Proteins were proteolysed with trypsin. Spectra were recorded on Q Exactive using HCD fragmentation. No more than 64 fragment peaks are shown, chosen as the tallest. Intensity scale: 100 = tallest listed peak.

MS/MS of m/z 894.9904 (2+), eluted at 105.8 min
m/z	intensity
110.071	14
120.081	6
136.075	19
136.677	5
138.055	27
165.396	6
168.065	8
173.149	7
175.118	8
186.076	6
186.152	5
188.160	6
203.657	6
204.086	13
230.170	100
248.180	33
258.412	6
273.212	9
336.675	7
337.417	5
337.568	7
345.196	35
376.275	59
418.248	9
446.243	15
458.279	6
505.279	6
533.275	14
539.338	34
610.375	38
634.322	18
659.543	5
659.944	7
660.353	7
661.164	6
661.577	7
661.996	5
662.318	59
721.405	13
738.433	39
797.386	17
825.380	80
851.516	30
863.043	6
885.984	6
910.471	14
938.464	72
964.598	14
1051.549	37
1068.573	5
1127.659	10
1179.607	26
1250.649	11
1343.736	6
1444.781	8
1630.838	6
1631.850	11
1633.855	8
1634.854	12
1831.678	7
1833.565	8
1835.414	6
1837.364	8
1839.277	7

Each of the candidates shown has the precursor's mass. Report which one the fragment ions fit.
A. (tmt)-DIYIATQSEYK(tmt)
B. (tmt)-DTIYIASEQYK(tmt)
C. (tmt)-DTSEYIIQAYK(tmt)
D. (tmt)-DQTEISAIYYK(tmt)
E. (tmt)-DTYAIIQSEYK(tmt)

C, (tmt)-DTSEYIIQAYK(tmt).

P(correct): 99%
Assignments: 136.075 (Y immonium), 230.170 (tag ion), 345.196 (b1+), 376.275 (y1+), 418.248 (a2+), 446.243 (b2+), 505.279 (a3+), 533.275 (b3+), 539.338 (y2+), 610.375 (y3+), 634.322 (a4+), 662.318 (b4+), 721.405 (y4-NH3+), 738.433 (y4+), 797.386 (a5+), 825.380 (b5+), 851.516 (y5+), 885.984 (precursor-H2O++), 910.471 (a6+), 938.464 (b6+), 964.598 (y6+), 1051.549 (b7+), 1127.659 (y7+), 1179.607 (b8+), 1250.649 (b9+), 1343.736 (y9+), 1444.781 (y10+)